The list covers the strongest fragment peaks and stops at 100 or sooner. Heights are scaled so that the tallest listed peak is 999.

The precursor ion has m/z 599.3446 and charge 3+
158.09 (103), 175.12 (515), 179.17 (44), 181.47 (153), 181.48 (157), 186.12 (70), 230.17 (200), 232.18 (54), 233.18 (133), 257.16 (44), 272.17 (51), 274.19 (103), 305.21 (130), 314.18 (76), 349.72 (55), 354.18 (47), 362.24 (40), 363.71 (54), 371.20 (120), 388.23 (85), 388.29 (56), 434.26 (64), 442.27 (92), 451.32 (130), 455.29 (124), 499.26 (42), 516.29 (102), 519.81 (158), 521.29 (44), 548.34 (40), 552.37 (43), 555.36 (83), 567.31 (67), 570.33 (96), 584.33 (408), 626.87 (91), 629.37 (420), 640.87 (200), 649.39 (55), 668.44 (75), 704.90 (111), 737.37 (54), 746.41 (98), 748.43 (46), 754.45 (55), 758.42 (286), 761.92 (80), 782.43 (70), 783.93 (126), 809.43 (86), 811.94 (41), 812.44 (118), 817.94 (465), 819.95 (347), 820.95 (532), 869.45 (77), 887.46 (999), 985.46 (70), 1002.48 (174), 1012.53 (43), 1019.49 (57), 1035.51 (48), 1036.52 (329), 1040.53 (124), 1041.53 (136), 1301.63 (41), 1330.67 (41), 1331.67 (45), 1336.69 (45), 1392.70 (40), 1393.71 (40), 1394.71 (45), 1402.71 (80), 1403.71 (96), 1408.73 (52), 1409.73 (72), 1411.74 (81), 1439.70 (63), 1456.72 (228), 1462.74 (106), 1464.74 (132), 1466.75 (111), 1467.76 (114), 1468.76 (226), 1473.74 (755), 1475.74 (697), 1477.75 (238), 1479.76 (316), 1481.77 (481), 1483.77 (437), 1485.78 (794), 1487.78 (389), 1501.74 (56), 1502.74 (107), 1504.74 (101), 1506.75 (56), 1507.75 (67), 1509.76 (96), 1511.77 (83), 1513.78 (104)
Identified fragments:
- y1 +R, 175.12
- y2 +V, 274.19
- y3 +N, 388.23
- y4 +Q, 516.29
- y5 +L, 629.37
- y6 +E, 758.42
- y7 +E, 887.46
- y8 +D, 1002.48
- b1 +(+304.21)-G, 362.24
- b3^2+ +K(+304.21)D, 455.29
- b4^2+ +E, 519.81
- b5^2+ +E, 584.33
- b6^2+ +L, 640.87
- b7^2+ +Q, 704.90
- b8^2+ +N, 761.92
- y1-NH3, 158.09
- y2-NH3, 257.16
- y3-NH3, 371.20
- y4-NH3, 499.26
- y7-H2O, 869.45
- y8-NH3, 985.46
- tag ion, 305.21
Call: (+304.21)-GK(+304.21)DEELQNVR
Est. probability: 0.99
PTMs: a TMTpro tag on the N-terminus and a TMTpro tag on K2
Chemical formula: C64[13C]14H132N18[15N]4O25
Precursor error: +1.9 ppm
Bond coverage: 9 of 9
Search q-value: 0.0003
Protein match: GRIP1-associated protein 1 (Gripap1, Q8VD04)
Species: Mus musculus
Measured neutral mass: 1795.012 Da

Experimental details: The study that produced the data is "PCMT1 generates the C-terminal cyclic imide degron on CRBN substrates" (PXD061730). Species in the dataset: Homo sapiens and Mus musculus. Sample details: run type: fraction series; material: hippocampus; tmt channels: wild type and Crbn knockout mice (4 each); fraction: 14. The peptides result from digestion with trypsin. Recorded with HCD fragmentation (instrument: Orbitrap Eclipse).